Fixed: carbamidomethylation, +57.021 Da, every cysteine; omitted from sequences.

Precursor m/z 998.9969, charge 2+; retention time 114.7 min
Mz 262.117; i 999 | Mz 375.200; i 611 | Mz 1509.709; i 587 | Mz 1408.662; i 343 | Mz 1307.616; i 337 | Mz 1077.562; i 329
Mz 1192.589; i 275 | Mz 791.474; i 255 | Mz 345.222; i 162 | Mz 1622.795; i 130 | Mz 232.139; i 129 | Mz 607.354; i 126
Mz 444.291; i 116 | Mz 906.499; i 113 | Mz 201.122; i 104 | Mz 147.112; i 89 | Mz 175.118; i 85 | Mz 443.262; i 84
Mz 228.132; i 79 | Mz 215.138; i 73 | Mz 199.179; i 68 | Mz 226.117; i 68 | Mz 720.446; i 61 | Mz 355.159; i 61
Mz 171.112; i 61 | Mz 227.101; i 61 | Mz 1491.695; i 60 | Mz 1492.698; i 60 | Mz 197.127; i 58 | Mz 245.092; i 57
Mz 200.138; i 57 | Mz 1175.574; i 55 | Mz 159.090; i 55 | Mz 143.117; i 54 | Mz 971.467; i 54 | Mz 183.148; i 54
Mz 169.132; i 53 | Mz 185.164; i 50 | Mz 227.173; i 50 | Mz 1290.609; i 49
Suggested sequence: FNLITTN(+0.98)N(+0.98)GNDALYVLGR 98%
Mods: deamidation on N7 and deamidation on N8
Elemental formula: C88H137N23O30
Precursor mass error: -5.5 ppm
Matched intensity: 85%
Backbone bonds with an ion: 14 of 17
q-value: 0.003
Measured neutral mass: 1995.979 Da
Residues the ladder does not order: F1-N2, G9-N10, A12-L13
Annotated peaks:
175.118 → y1
232.139 → y2
345.222 → y3
444.291 → y4
607.354 → y5
791.474 → y7
906.499 → y8
1077.562 → y10
1192.589 → y11
1307.616 → y12
1408.662 → y13
1509.709 → y14
1622.795 → y15
262.117 → b2
375.200 → b3
1491.695 → y14-H2O
245.092 → b2-NH3
143.117 → internal-LG-CO
171.112 → internal-LG
197.127 → internal-IT-H2O
199.179 → internal-LI-CO
200.138 → internal-NL-CO
215.138 → internal-IT
227.173 → internal-LI
228.132 → internal-NL
1492.698 → y14-H2O 13C

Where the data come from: Proteolytic enzyme: trypsin. Instrument: Q Exactive Plus, HCD.